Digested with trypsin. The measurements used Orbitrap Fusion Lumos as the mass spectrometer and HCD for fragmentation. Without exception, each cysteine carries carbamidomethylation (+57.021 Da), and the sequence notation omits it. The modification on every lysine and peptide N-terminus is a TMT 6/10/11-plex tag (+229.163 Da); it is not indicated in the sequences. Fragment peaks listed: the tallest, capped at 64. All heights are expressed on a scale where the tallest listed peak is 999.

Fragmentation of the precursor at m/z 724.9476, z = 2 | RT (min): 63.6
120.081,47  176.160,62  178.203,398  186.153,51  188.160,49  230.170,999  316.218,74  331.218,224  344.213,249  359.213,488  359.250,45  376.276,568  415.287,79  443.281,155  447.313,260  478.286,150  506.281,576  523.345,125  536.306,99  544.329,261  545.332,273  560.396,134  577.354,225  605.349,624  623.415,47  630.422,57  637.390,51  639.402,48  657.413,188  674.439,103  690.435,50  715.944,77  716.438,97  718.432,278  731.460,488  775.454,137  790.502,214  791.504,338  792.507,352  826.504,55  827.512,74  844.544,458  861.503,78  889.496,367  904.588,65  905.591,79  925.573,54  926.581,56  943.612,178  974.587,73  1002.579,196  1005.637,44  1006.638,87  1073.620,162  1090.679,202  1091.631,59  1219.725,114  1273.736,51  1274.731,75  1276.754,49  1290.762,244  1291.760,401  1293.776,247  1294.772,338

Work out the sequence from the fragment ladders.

The precursor, m/z 724.9476 with charge state 2+, has neutral mass 1447.881 Da.

Here is the y series, read from the C-terminus and starting from water plus a proton (19.018):
y1 376.276: +357.258 = K(+229.16)
y2 447.313: +71.037 = A
y3 560.396: +113.083 = L/I
y4 674.439: +114.043 = N
y5 731.460: +57.021 = G
y6 844.544: +113.084 = L/I
y7 943.612: +99.068 = V
y8 1090.679: +147.067 = F
What is left from the last y ion to MH+: 358.21 = E with the terminal +229.16

The b series goes from the N-terminus, and its starting value is a proton (1.007):
b1 359.213: +358.206 = E with the terminal +229.16
b2 506.281: +147.068 = F
b3 605.349: +99.068 = V
b4 718.432: +113.083 = L/I
b5 775.454: +57.022 = G
b6 889.496: +114.042 = N
b7 1002.579: +113.083 = L/I
b8 1073.620: +71.041 = A
MH+ minus water minus the last b ion: 357.26 = K(+229.16)

Peptide: EFVLGNLAK | calculated mass: 1447.880 Da. The ladders do not distinguish L from I.

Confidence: 99%
Peaks accounted for: F immonium (120.08) | tag ion (230.17) | a1 (331.22) | b1 (359.21) | y1-NH3 (359.25) | y1 (376.28) | y2 (447.31) | a2 (478.29) | b2 (506.28) | y3 (560.40) | a3 (577.35) | b3 (605.35) | y4-NH3 (657.41) | y4 (674.44) | a4 (690.44) | precursor-H2O 2+ (715.94) | precursor-NH3 2+ (716.44) | b4 (718.43) | y5 (731.46) | b5 (775.45) | y6-NH3 (827.51) | y6 (844.54) | a6 (861.50) | b6 (889.50) | y7-NH3 (926.58) | y7 (943.61) | a7 (974.59) | b7 (1002.58) | b8 (1073.62) | y8 (1090.68)